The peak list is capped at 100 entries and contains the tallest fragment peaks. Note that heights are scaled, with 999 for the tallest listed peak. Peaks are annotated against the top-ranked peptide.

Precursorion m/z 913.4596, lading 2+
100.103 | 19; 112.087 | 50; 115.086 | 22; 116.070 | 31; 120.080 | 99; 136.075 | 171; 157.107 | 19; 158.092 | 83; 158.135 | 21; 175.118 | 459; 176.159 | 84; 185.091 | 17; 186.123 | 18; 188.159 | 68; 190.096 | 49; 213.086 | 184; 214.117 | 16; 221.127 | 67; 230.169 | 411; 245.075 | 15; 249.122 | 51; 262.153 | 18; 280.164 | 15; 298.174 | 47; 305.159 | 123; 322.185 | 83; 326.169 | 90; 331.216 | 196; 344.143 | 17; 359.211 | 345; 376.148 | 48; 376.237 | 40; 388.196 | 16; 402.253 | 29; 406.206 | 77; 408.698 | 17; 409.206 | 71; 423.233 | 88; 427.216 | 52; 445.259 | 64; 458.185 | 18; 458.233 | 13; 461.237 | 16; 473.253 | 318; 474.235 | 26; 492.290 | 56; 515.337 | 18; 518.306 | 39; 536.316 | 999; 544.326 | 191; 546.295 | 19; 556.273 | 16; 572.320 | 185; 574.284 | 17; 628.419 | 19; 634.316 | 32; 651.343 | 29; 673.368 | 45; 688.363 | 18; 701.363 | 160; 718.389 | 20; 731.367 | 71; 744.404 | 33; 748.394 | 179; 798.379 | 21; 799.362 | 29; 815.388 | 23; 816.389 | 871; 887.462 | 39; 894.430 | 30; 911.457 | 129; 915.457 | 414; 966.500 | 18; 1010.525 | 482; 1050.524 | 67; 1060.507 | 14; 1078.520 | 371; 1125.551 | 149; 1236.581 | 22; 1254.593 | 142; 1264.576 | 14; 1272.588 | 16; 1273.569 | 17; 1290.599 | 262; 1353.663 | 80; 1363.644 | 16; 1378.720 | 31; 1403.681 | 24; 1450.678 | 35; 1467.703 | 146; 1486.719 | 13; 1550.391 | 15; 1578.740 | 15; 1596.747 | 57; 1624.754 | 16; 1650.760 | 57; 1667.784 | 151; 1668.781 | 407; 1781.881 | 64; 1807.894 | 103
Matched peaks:
R-17 immonium: 112.09
F immonium: 120.08
Y immonium: 136.08
y1-18: 157.11
y1-17: 158.09
y1: 175.12
int PD-28: 185.09
int NV-28: 186.12
int PD: 213.09
int NV: 214.12
int TF-28: 221.13
tag ion: 230.17
int ED: 245.08
int TF: 249.12
y2-17: 305.16
y2: 322.19
int PDI: 326.17
a1: 331.22
int VED: 344.14
b1: 359.21
int YPD: 376.15
y3-17: 406.21
y3: 423.23
int PDIT: 427.22
a2: 445.26
int NVED: 458.19
b2: 473.25
y4-18: 518.31
y4: 536.32
a3: 544.33
b3: 572.32
int PDITF: 574.28
y5-17: 634.32
y5: 651.34
a4: 673.37
b4: 701.36
y6-17: 731.37
y6: 748.39
b5-18: 798.38
b5-17: 799.36
b5: 816.39
a6: 887.46
y7-17: 894.43
y7: 911.46
b6: 915.46
y8: 1010.53
a7: 1050.52
b7-18: 1060.51
b7: 1078.52
y9: 1125.55
y10-18: 1236.58
y10: 1254.59
b9-18: 1272.59
b9-17: 1273.57
b9: 1290.60
y11: 1353.66
b10: 1403.68
y12-17: 1450.68
y12: 1467.70
b11-18: 1486.72
Peptide call: [+229.1629]-ENVEDVYPDITFR - 99%
Modifications: a TMT 6/10/11-plex tag on the N-terminus
Theoretical neutral mass: 1824.9097 Da
Matched intensity: 83%
Bonds covered: 12 of 12
Protein match: Integrin alpha-2 domain-containing protein (NEMVEDRAFT_v1g238305, A7RHH6)
Position in protein: 599-611
Neutral mass: 1824.905 Da

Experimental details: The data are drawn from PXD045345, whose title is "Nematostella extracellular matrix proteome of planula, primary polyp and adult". This one is from Nematostella vectensis. The digestion used trypsin. The experiment used Q Exactive as its mass spectrometer.